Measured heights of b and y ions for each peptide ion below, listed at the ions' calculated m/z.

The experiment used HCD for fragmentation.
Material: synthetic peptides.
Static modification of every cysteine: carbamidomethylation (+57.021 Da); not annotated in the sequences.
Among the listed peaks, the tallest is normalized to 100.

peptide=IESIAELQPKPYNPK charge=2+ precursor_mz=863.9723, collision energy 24
mz[843.472]=100 y7+
mz[244.166]=46 y2+
mz[1084.615]=32 y9+
mz[742.909]=31 y13++
mz[1284.695]=27 y11+
mz[971.531]=26 y8+
mz[1213.658]=25 y10+
mz[618.325]=23 y5+
mz[884.472]=22 b8+
mz[1484.811]=21 y13+
mz[330.166]=18 b3+
mz[1483.779]=16 b13+
mz[699.393]=13 y12++
mz[243.134]=12 b2+
mz[147.113]=12 y1+
mz[756.414]=12 b7+
mz[642.851]=10 y11++
mz[643.330]=10 b6+
mz[358.208]=9 y3+

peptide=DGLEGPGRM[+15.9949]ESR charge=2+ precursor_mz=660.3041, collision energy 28
mz[602.791]=100 y11++
mz[262.151]=32 y2+
mz[453.217]=26 y8++
mz[1058.457]=13 b10+
mz[286.140]=3 b3+
mz[175.119]=3 y1+
mz[1145.489]=2 b11+
mz[424.706]=2 y7++
mz[782.379]=2 b8+
mz[415.182]=2 b4+
mz[574.280]=1 y10++
mz[173.056]=1 b2+
mz[538.229]=1 y4+

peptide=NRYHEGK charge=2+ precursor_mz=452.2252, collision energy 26
mz[204.134]=100 y2+
mz[700.316]=98 b5+
mz[571.274]=77 b4+
mz[379.172]=45 b6++
mz[350.662]=35 b5++
mz[757.338]=31 b6+
mz[333.177]=29 y3+
mz[434.215]=21 b3+
mz[147.113]=20 y1+
mz[286.140]=15 b4++
mz[271.151]=11 b2+
mz[633.299]=10 y5+
mz[470.236]=7 y4+
mz[395.204]=2 y6++

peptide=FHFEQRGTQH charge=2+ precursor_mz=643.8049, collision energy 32
mz[156.077]=100 y1+
mz[1002.475]=74 y8+
mz[285.135]=52 b2+
mz[570.271]=40 y9++
mz[1003.474]=30 b8+
mz[855.407]=19 y7+
mz[1131.533]=17 b9+
mz[726.364]=16 y6+
mz[501.741]=12 y8++

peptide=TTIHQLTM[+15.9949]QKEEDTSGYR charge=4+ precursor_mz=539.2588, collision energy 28
mz[482.236]=100 y4+
mz[395.204]=82 y3+
mz[786.372]=46 b13++
mz[651.311]=40 y16+++
mz[680.296]=29 y11++
mz[583.283]=29 y5+
mz[613.616]=27 y15+++
mz[787.362]=24 y13++
mz[203.103]=22 b2+
mz[684.993]=21 y17+++
mz[730.820]=20 y12++
mz[851.391]=18 y14++
mz[581.304]=14 b5+
mz[241.622]=12 y4++
mz[338.182]=12 y2+
mz[694.388]=12 b6+
mz[698.310]=11 y6+
mz[728.859]=11 b12++
mz[956.396]=9 y8+
mz[398.222]=9 b7++
mz[664.337]=8 b11++
mz[292.145]=7 y5++
mz[453.246]=7 b4+
mz[558.266]=5 b14+++
mz[542.749]=5 y9++
mz[795.436]=5 b7+
mz[827.353]=5 y7+
mz[606.778]=5 y10++
mz[1070.530]=4 b9+
mz[347.698]=3 b6++
mz[198.106]=2 y3++
mz[524.584]=2 b13+++
mz[291.156]=2 b5++
mz[443.227]=1 b11+++
mz[227.126]=1 b4++

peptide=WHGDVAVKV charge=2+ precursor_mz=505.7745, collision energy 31
mz[246.181]=100 y2+
mz[324.146]=100 b2+
mz[666.299]=87 b6+
mz[412.735]=61 y8++
mz[765.368]=56 b7+
mz[687.404]=47 y7+
mz[595.262]=23 b5+
mz[824.462]=16 y8+
mz[496.194]=16 b4+
mz[345.250]=11 y3+
mz[515.355]=9 y5+
mz[416.287]=7 y4+
mz[381.167]=7 b3+
mz[118.086]=6 y1+
mz[298.135]=2 b5++
mz[630.382]=2 y6+
mz[447.235]=2 b8++
mz[893.463]=1 b8+

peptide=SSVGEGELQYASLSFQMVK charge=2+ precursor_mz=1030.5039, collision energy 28
mz[1173.597]=100 y10+
mz[1010.534]=90 y9+
mz[939.497]=81 y8+
mz[739.381]=63 y6+
mz[1301.656]=61 y11+
mz[1414.740]=46 y12+
mz[852.465]=25 y7+
mz[1600.804]=24 y14+
mz[652.349]=22 y5+
mz[893.938]=21 y16++
mz[759.352]=17 b8+
mz[646.268]=17 b7+
mz[377.222]=17 y3+
mz[943.472]=17 y17++
mz[1050.474]=17 b10+
mz[147.113]=16 y1+
mz[505.280]=16 y4+
mz[1121.511]=16 b11+
mz[887.411]=15 b9+
mz[246.181]=14 y2+
mz[460.204]=12 b5+
mz[331.161]=12 b4+
mz[1543.782]=8 y13+
mz[1208.543]=3 b12+

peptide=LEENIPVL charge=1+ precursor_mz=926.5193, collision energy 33
mz[243.134]=100 b2+
mz[486.219]=84 b4+
mz[328.223]=73 y3+
mz[599.304]=41 b5+
mz[372.177]=40 b3+
mz[231.170]=13 y2+
mz[441.307]=7 y4+
mz[696.356]=2 b6+
mz[132.102]=1 y1+

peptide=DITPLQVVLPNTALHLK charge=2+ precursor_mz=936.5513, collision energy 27
mz[893.520]=100 y8+
mz[771.972]=77 y14++
mz[1105.673]=57 y10+
mz[1006.604]=49 y9+
mz[1204.741]=34 y11+
mz[822.496]=24 y15++
mz[767.430]=21 b7+
mz[866.498]=17 b8+
mz[229.118]=15 b2+
mz[330.166]=14 b3+
mz[1332.800]=13 y12+
mz[1542.937]=12 y14+
mz[397.256]=11 y3+
mz[668.361]=9 b6+
mz[979.582]=7 b9+
mz[666.904]=7 y12++
mz[147.113]=7 y1+
mz[540.303]=6 b5+
mz[510.340]=6 y4+
mz[260.197]=5 y2+
mz[581.377]=4 y5+
mz[427.219]=4 b4+
mz[1445.884]=3 y13+
mz[682.425]=3 y6+
mz[796.468]=2 y7+

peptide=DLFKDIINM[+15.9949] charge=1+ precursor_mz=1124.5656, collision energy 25
mz[732.393]=100 b6+
mz[845.477]=88 b7+
mz[619.309]=50 b5+
mz[959.520]=29 b8+
mz[749.386]=16 y6+
mz[896.455]=12 y7+
mz[504.282]=11 b4+
mz[376.187]=9 b3+
mz[1009.539]=7 y8+
mz[280.096]=7 y2+
mz[229.118]=6 b2+
mz[621.291]=4 y5+
mz[506.264]=2 y4+
mz[166.053]=1 y1+

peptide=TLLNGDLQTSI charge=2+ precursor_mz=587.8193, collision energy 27
mz[215.139]=100 b2+
mz[960.500]=19 y9+
mz[328.223]=13 b3+
mz[847.416]=11 y8+
mz[442.266]=7 b4+
mz[448.240]=6 y4+
mz[219.134]=5 y2+
mz[614.314]=3 b6+
mz[855.457]=3 b8+
mz[733.373]=3 y7+
mz[320.182]=3 y3+
mz[132.102]=3 y1+